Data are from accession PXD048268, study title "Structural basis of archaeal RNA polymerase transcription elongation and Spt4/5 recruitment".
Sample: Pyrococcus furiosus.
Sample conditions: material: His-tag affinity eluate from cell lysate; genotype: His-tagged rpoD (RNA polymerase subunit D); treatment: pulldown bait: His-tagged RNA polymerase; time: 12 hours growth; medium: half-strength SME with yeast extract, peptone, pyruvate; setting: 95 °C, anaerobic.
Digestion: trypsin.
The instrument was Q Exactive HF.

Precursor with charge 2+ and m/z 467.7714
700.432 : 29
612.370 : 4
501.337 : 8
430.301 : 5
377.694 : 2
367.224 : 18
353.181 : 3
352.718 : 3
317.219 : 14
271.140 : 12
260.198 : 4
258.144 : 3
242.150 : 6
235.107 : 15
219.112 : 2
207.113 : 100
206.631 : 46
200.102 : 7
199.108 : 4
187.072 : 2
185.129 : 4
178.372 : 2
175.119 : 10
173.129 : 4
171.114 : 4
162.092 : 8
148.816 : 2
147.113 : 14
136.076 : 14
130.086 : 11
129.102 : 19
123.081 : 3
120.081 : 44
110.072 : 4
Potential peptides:
1) SFAQALGLK 0.99
Monoisotopic mass: 933.5284 Da; Mass error: -0.1 ppm; Bonds covered: 6 of 8; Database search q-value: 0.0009; Residues the ladder does not order: S1-F2, A3-Q4
Ion assignments: 120.081 -> imm F | 129.102 -> y1-18 | 130.086 -> y1-17 | 147.113 -> y1 | 171.114 -> int(LG) | 185.129 -> int(AL) | 200.102 -> int(AQ) | 207.113 -> a2 | 219.112 -> int(FA) | 235.107 -> b2 | 242.150 -> int(ALG) | 260.198 -> y2 | 271.140 -> int(AQA) | 317.219 -> y3 | 430.301 -> y4 | 501.337 -> y5 | 612.370 -> y6-17 | 700.432 -> y7